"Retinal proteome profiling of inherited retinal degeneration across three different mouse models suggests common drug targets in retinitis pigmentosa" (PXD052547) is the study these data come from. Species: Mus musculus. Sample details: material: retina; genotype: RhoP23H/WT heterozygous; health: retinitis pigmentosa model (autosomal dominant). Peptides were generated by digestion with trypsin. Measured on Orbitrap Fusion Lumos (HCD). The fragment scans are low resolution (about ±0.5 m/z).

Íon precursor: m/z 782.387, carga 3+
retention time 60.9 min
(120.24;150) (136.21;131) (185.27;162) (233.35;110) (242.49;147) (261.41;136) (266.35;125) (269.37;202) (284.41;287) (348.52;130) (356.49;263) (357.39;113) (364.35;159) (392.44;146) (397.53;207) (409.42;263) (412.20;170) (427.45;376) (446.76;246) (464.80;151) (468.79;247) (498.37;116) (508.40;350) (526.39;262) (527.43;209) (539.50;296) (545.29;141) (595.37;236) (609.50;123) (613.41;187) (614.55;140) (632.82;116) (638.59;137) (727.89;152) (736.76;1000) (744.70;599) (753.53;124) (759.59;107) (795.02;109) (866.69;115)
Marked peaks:
| m/z | ion |
|---|---|
| 120.24 | imm. F |
| 136.21 | imm. Y |
| 266.35 | y2-H2O |
| 269.37 | b4 |
| 284.41 | y2 |
| 356.49 | b5 |
| 397.53 | y3 |
| 409.42 | b6-H2O |
| 427.45 | b6 |
| 508.40 | b7-H2O |
| 526.39 | b7 |
| 539.50 | y5 |
| 613.41 | b8 |
| 638.59 | y6 |
| 744.70 | y22(3+) or b16-H2O(2+) |
| 753.53 | y7 or b16(2+) |
Leading candidate: GGPGSAVSPYPSFN(deam)VSSDVAALHK
Confidence: 55%
Runners-up: GGPGSAVSPYPSFNVSSDVAALHK selected as M+1 [20%]; anything else [25%]
Observed mass: 2344.139 Da